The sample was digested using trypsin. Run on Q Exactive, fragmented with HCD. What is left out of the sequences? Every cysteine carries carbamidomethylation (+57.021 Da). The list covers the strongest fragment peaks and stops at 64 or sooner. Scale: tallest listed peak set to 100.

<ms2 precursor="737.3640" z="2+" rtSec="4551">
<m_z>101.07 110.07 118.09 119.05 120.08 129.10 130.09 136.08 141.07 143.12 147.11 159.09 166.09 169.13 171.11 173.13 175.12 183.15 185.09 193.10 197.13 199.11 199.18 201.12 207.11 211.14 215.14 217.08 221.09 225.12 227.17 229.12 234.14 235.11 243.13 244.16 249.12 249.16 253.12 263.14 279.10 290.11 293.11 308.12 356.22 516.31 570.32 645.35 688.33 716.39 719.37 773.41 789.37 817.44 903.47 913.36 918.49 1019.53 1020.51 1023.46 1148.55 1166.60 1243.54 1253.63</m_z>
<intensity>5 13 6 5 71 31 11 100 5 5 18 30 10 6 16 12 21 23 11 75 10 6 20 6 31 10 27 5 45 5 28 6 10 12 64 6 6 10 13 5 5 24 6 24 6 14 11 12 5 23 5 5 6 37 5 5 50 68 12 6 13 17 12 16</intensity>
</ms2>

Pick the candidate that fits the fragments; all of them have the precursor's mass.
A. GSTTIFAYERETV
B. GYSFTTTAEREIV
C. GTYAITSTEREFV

The answer is B, GYSFTTTAEREIV.

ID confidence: 99%
Peak assignments:
m/z 118.09: y1
m/z 120.08: imm F
m/z 136.08: imm Y
m/z 193.10: a2
m/z 207.11: internal SF-CO
m/z 215.14: internal EI-CO
m/z 221.09: b2
m/z 225.12: internal EI-H2O
m/z 235.11: internal SF
m/z 243.13: internal EI
m/z 249.12: internal FT
m/z 290.11: b3-H2O
m/z 308.12: b3
m/z 516.31: y4
m/z 645.35: y5
m/z 716.39: y6
m/z 817.44: y7
m/z 918.49: y8
m/z 1019.53: y9
m/z 1166.60: y10
m/z 1243.54: b11
m/z 1253.63: y11